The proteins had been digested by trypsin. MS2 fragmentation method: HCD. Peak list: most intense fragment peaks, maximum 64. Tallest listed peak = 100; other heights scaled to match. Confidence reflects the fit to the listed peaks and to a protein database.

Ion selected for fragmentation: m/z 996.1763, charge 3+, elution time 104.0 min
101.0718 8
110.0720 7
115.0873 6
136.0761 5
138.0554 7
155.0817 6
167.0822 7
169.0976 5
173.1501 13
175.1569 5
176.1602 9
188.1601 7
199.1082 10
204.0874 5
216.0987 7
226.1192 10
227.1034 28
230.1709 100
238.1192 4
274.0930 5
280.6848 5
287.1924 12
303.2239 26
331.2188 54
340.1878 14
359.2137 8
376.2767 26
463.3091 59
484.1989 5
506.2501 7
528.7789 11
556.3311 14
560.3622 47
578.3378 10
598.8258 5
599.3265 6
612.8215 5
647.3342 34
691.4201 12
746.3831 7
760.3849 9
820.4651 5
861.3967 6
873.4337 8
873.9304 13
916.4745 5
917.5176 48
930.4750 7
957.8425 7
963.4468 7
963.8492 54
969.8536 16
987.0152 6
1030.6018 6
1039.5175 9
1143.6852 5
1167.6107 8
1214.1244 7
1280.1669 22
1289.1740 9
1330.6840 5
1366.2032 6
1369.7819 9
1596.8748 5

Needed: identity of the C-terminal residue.
Lysine (K).

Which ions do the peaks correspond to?
ion	m/z
y_1 +K(+229.16)	376.2767
y_2 +S	463.3091
y_3 +D	578.3378
y_4 +L	691.4201
y_5 +E	820.4651
y_6 +P	917.5176
y_7 +L	1030.6018
y_8 +L	1143.6852
y_10 +PE	1369.7819
b_1 +(+229.16)-T	331.2188
b_3 +PQ	556.3311
b_7^2	528.7789
b_9^2 +PA	612.8215
b_7-NH3	1039.5175
b_10-H3PO4^2	647.3342
b_12-H3PO4^2	760.3849
b_14-H3PO4^2	873.4337
a_1	303.2239
PEL internal	340.1878
imm Q	101.0718
whole tag	230.1709
b_14-H3PO4^2 M+1	873.9304

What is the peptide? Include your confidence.
(+229.16)-TPQPC(+57.02)SRPAS(+79.97)PEPELLPELDSK(+229.16), probability 0.99

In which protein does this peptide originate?
Kinesin-like protein KIF1A (Kif1a, P33173), residues 1528 to 1549.

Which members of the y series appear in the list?
y1, y2, y3, y4, y5, y6, y7, y8 and y10.

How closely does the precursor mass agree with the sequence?
The calculated m/z is 996.1714, so the error is +4.9 ppm.

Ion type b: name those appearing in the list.
b1, b3, b7 and b9.